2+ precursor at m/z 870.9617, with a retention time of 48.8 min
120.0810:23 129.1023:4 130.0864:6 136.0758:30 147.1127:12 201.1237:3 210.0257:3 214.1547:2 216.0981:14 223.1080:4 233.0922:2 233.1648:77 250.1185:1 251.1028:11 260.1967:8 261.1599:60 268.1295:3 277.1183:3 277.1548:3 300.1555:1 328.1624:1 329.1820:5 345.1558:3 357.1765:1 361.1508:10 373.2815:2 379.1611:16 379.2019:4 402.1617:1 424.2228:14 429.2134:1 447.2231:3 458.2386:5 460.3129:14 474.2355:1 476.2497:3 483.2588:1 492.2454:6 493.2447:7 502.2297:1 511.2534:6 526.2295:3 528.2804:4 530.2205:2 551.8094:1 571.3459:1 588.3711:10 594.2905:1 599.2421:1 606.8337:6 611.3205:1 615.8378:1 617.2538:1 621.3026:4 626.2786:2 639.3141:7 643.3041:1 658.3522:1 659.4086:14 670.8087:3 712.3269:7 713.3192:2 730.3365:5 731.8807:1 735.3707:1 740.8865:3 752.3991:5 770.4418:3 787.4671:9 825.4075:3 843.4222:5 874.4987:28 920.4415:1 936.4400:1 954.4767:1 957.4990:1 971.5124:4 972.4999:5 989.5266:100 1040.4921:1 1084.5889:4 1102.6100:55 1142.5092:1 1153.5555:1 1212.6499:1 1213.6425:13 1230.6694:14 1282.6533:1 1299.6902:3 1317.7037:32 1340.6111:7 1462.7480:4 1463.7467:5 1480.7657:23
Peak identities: imm(F) 120.0810; y1-H2O 129.1023; y1-NH3 130.0864; imm(Y) 136.0758; y1 147.1127; int SL 201.1237; int SQ 216.0981; int YS-CO 223.1080; int YS-H2O 233.0922; a2 233.1648; int YS 251.1028; y2 260.1967; b2 261.1599; int IY 277.1548; int QAQ 328.1624; int SQL 329.1820; int QLN[Deamidated] 357.1765; int YSQ-H2O 361.1508; y3 373.2815; int YSQ 379.1611; int N[Deamidated]SQA 402.1617; b3 424.2228; y4 460.3129; a4 483.2588; int IYSQ 492.2454; b4-H2O 493.2447; b4 511.2534; y10(2+) 551.8094; y5-NH3 571.3459; y5 588.3711; y11-H2O(2+) 606.8337; a5 611.3205; y11(2+) 615.8378; b5-H2O 621.3026; b5 639.3141; y6 659.4086; y13-H2O(2+) 731.8807; b6-NH3 735.3707; y13(2+) 740.8865; b6 752.3991; y7-NH3 770.4418; y7 787.4671; y8 874.4987; b8-H2O 936.4400; y9-H2O 971.5124; y9-NH3 972.4999; y9 989.5266; y10 1102.6100; b10 1153.5555; y11-H2O 1212.6499; y11-NH3 1213.6425; y11 1230.6694; y12-H2O 1299.6902; y12 1317.7037; y13-H2O 1462.7480; y13-NH3 1463.7467; y13 1480.7657
Top candidate: FIYSQLN[Deamidated]SQAQSLIK - very high, 99%
Mods: deamidation on N7
Formula: C79H125N19O25
Matched intensity: 88%
Cleavages seen: 13 of 14
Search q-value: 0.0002
Source protein: C4-dicarboxylase binding protein (dctP, P73589)
Species: Synechocystis sp.
Precursor neutral mass: 1739.909 Da

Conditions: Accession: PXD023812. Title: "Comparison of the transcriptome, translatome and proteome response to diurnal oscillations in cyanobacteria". This sample is of Synechocystis sp. PCC 6803 substr. GT-I origin. Digestion was done with trypsin. Fragmentation was carried out by HCD, with Q Exactive HF as the instrument.